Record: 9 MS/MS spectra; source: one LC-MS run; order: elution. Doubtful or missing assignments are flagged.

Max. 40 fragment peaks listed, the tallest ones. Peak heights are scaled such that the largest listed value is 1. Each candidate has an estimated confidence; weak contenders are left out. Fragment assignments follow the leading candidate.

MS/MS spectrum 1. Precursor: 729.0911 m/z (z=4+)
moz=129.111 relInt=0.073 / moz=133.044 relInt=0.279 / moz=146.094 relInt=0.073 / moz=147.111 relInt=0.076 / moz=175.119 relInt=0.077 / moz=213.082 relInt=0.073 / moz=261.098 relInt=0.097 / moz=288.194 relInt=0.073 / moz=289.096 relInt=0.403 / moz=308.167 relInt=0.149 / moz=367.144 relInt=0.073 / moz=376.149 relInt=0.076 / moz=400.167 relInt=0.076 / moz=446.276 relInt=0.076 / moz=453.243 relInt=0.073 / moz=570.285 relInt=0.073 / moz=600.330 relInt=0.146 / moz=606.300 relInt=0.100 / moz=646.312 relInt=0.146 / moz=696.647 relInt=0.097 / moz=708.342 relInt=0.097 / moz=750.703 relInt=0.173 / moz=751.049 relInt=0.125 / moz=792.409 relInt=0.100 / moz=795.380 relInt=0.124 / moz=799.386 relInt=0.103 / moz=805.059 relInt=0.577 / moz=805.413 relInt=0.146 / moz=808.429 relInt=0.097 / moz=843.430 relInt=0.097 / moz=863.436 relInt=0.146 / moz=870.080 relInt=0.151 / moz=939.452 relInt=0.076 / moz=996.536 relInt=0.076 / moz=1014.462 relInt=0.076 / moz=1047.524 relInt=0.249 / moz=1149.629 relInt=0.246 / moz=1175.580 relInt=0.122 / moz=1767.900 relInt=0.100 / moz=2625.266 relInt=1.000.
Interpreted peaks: y1 = 175.12, y4 = 446.28, y5 = 606.30, y7 = 792.41, y8 = 863.44, y10 = 1047.52, y11 = 1175.58, y16 = 1767.90, y20+++ = 750.70, y21+++ = 805.06, y23 = 2625.27, b3 = 289.10, a3 = 261.10, int. PDY = 376.15, imm(C(cam)) = 133.04
Sequence: AGC(cam)PDYPNRDYSSVRQPSASVC(cam)SLAR (0.90)

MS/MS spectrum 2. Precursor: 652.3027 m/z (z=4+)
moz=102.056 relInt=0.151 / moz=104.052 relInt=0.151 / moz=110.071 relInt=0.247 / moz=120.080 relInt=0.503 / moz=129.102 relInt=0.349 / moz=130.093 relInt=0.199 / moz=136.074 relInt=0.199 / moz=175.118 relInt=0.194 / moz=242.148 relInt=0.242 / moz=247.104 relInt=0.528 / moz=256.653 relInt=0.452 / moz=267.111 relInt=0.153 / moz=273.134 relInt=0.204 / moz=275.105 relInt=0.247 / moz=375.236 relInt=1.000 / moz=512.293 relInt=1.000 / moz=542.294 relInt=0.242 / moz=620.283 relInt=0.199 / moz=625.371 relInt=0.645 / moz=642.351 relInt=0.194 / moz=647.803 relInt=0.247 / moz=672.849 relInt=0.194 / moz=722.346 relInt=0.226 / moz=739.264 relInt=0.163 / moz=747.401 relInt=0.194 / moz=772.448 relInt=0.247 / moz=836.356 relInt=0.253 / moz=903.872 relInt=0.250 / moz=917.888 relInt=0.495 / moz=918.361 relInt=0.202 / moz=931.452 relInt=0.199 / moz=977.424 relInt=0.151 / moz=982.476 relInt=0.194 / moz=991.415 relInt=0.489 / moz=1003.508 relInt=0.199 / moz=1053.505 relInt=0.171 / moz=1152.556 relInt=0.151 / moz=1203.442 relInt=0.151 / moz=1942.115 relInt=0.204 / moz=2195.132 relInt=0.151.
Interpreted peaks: y1 = 175.12, y3 = 375.24, y4 = 512.29, y4++ = 256.65, y5 = 625.37, y6 = 772.45, b2 = 275.11, b13++ = 836.36, b14++ = 917.89, b15++ = 991.42, a2 = 247.10, p-H2O++++ = 647.80, int. EH = 267.11, imm(E) = 102.06, imm(H) = 110.07, imm(F) = 120.08, imm(Y) = 136.07
Sequence: (pyro)-QYESEKEHEERENYFIHSLR (0.90)

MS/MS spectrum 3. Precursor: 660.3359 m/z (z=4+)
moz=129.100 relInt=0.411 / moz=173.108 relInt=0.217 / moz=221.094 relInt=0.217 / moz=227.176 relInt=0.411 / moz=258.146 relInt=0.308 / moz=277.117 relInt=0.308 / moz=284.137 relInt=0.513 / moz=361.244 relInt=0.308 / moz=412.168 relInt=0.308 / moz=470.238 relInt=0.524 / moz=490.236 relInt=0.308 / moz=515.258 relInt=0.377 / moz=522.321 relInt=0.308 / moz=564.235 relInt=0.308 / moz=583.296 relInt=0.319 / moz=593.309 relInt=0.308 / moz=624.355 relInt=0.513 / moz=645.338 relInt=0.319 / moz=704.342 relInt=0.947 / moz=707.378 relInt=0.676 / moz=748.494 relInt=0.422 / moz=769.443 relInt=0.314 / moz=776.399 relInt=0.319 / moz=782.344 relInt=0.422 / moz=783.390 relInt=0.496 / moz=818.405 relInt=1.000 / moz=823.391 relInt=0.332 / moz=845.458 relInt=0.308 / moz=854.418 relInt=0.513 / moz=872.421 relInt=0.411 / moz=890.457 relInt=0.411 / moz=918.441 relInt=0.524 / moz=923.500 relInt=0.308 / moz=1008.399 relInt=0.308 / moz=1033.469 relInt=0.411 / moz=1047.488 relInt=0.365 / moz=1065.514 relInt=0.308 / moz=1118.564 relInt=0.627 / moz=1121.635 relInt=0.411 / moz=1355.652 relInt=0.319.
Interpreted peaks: y3 = 361.24, y5 = 645.34, y11++ = 704.34, y13++ = 818.41, b8 = 890.46, b10 = 1118.56, b8-H2O = 872.42
Sequence: LTEKETTSLDLNEVEKYHM(ox)TLK (0.90)

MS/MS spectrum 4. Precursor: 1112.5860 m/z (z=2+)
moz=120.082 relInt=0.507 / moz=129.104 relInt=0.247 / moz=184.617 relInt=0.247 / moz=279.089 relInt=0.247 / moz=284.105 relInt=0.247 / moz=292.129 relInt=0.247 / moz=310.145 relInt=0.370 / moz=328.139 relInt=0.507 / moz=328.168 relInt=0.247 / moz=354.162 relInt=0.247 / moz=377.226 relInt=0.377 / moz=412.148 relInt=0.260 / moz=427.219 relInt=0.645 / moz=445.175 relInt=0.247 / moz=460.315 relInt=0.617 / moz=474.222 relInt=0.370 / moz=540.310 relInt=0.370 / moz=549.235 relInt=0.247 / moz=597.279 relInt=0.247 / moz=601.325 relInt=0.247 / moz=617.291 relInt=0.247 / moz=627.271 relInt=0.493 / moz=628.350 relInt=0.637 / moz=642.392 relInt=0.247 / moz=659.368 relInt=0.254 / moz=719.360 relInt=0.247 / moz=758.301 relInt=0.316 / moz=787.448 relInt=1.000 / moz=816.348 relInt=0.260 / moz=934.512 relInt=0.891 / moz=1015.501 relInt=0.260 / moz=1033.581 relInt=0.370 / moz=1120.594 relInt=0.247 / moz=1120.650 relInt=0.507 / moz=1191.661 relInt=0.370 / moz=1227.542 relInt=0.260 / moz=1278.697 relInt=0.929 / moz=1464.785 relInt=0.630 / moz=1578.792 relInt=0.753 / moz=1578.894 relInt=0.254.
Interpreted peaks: y4 = 460.32, y7 = 787.45, y8 = 934.51, y9 = 1033.58, y11 = 1191.66, y12 = 1278.70, y13 = 1464.79, y14 = 1578.79, b6-H2O = 628.35, b9-H2O = 1015.50, int. SGF = 292.13, int. PTEV = 427.22, imm(F) = 120.08
Sequence: LSGFIQNWSASVFPTEVITK (0.45); LSGFLQNWSASVFPTEVITK (0.45)

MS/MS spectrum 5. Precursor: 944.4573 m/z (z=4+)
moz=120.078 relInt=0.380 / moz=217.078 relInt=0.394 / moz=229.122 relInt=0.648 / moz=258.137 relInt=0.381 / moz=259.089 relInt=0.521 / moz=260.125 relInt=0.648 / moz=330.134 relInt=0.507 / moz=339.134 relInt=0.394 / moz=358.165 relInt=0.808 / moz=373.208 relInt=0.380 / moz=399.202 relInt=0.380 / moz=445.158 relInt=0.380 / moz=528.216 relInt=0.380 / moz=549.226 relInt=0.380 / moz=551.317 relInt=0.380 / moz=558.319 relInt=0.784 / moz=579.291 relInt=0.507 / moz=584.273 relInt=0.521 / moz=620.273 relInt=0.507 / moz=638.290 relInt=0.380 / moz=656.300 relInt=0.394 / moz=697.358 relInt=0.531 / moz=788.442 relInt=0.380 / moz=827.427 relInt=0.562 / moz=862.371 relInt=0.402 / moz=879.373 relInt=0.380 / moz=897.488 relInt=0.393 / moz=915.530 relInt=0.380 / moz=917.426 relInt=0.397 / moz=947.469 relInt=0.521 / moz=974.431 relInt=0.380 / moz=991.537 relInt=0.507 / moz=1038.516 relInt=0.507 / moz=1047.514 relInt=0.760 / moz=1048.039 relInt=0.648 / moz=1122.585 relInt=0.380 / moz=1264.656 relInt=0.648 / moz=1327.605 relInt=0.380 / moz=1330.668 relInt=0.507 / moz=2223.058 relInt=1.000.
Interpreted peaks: y5 = 558.32, y9 = 915.53, y10++ = 551.32, y17++ = 947.47, y19++ = 1047.51, y20 = 2223.06, b3 = 260.13, b4 = 373.21, b10 = 1122.59, y19-H2O++ = 1038.52, b8-NH3 = 879.37, imm(F) = 120.08
Sequence: TGTIFDNFLITDDVEEAEQFGTETWGATKGPEKK (0.90)

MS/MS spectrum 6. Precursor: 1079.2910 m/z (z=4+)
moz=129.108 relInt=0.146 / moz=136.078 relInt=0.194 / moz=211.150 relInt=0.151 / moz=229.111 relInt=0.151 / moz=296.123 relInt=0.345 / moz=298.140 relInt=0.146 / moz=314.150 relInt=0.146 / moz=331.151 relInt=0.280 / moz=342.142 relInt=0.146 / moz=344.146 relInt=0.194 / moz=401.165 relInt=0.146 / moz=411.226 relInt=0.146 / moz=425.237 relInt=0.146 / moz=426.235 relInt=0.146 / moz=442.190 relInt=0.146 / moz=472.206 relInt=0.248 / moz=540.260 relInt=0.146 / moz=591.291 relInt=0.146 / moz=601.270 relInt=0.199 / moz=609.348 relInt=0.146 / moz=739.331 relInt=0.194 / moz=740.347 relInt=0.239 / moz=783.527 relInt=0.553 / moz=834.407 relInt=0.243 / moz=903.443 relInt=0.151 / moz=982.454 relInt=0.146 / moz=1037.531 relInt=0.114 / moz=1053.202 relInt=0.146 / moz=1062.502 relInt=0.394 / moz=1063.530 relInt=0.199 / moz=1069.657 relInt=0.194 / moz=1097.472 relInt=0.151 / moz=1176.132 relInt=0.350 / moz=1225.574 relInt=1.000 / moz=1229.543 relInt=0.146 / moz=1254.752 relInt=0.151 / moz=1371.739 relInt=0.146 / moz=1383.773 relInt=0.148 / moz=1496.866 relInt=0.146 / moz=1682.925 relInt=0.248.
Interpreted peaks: y7 = 783.53, y12 = 1254.75, y13 = 1383.77, y14 = 1496.87, y15 = 1682.93, y21++ = 1176.13, b7 = 834.41, b9 = 1062.50, b10 = 1225.57, b18++ = 982.45, b4-H2O = 426.24, int. PEA = 298.14, int. DDL = 344.15, int. EAPL = 411.23, int. PDTAG = 442.19, int. QDDL = 472.21, imm(Y) = 136.08
Sequence: KSDLFQDDLYPDTAGPEAPLEAEEWIEGKNGDPILISLK (0.60)

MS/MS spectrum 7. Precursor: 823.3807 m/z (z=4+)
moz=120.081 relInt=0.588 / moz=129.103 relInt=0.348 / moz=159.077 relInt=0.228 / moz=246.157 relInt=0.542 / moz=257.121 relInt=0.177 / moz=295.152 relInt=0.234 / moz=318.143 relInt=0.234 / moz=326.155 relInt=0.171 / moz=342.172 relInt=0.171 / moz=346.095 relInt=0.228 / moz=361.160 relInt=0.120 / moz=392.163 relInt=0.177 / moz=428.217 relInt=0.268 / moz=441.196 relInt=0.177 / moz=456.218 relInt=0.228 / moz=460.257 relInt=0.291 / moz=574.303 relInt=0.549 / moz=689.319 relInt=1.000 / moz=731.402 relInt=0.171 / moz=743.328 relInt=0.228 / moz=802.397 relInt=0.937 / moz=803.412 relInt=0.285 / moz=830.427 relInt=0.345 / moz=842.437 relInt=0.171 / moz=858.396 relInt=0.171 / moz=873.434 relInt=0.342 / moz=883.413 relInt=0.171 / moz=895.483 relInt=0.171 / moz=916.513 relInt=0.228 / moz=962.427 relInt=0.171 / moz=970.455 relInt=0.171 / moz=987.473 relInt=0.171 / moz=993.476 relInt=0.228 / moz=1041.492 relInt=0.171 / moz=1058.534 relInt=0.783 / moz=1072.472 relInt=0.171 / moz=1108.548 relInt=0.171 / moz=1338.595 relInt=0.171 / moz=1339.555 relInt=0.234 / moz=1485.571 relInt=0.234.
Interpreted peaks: y2 = 246.16, y4 = 460.26, y5 = 574.30, y6 = 689.32, y7 = 802.40, y8 = 873.43, y9 = 987.47, y10 = 1058.53, b8 = 830.43, b9 = 993.48, b12 = 1338.60, b13++ = 743.33, y8-H2O++ = 428.22, y9-NH3 = 970.46, y10-NH3 = 1041.49, a2 = 129.10, int. GT = 159.08, imm(F) = 120.08
Sequence: VGTDTEKVYDDDFFESLDGVANALDNVDAR (0.90)

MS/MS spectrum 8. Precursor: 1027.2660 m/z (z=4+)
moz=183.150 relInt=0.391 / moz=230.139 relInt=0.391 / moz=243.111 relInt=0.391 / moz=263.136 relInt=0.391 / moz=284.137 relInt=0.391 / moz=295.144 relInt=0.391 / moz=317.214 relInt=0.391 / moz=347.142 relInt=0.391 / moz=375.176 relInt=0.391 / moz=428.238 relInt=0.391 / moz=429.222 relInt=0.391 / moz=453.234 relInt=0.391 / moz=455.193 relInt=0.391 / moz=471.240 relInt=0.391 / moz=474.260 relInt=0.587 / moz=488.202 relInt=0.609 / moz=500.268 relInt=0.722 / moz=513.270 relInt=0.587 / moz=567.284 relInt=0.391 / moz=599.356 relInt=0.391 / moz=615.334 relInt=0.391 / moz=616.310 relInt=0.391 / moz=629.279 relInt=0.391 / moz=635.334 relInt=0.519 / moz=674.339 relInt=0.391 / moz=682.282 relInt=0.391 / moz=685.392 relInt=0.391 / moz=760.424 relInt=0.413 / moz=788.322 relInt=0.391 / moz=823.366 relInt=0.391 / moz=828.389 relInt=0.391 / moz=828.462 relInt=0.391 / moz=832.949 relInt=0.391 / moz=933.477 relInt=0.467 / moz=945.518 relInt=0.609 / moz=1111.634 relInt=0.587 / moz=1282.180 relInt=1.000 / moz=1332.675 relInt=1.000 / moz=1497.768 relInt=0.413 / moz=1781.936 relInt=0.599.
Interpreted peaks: y3 = 317.21, y14 = 1497.77, y17 = 1781.94, y21++ = 1111.63, y24++ = 1282.18, y25++ = 1332.68, y27+++ = 945.52, b2 = 263.14, b7 = 823.37, y16-H2O++ = 832.95
Sequence: YVWASSEGGTFSGITPDEIDVIVGKDREGFFTGGLTLGK (0.60)

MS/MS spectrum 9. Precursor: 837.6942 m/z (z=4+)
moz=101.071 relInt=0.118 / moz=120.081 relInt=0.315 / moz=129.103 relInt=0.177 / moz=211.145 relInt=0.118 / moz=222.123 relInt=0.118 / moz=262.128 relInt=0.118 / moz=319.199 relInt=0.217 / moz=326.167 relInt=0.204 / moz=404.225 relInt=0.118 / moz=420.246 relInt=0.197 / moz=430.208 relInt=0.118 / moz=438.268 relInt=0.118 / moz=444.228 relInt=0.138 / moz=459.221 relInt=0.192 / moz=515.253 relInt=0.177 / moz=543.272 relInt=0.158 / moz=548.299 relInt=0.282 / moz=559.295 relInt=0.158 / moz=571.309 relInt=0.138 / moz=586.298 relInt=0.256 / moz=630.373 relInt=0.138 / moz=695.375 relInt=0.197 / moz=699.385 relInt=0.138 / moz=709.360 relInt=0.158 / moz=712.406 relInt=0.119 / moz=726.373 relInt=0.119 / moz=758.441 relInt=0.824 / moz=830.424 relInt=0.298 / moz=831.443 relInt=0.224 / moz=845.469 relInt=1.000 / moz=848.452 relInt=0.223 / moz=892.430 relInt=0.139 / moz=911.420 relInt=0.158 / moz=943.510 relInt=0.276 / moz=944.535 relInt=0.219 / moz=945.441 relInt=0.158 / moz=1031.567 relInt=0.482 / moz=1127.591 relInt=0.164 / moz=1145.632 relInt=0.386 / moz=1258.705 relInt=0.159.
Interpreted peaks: y3 = 319.20, y4 = 420.25, y6 = 548.30, y8 = 758.44, y9 = 845.47, y10 = 944.54, y11 = 1031.57, y13 = 1258.71, b12 = 1145.63, y1-H2O = 129.10, y12-H2O = 1127.59, y17-NH3++ = 848.45, b6-H2O = 515.25, b7-H2O = 586.30, b9-H2O = 830.42, b10-H2O = 943.51, int. PL = 211.15, int. DPL = 326.17, int. PLLN = 438.27, imm(Q) = 101.07, imm(F) = 120.08
Sequence: ATGFGVAMLLALFGQASEDPLLNSVSPLGATTAK (0.90)

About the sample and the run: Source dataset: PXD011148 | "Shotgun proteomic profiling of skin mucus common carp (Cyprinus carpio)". Organism: Cyprinus carpio. The study examines how common carp skin mucus proteins change after exposure to the ciliate parasite Ichthyophthirius multifiliis. Fish were exposed by cohabitation with naturally infected gourami, and their skin mucus was sampled at 1 and 9 days post-exposure, alongside non-exposed controls (3 fish per group). The sample: material: skin mucus; treatment: non-exposed control; group: non-exposed control. Digestion protease: trypsin. The experiment used TripleTOF 5600 as its mass spectrometer.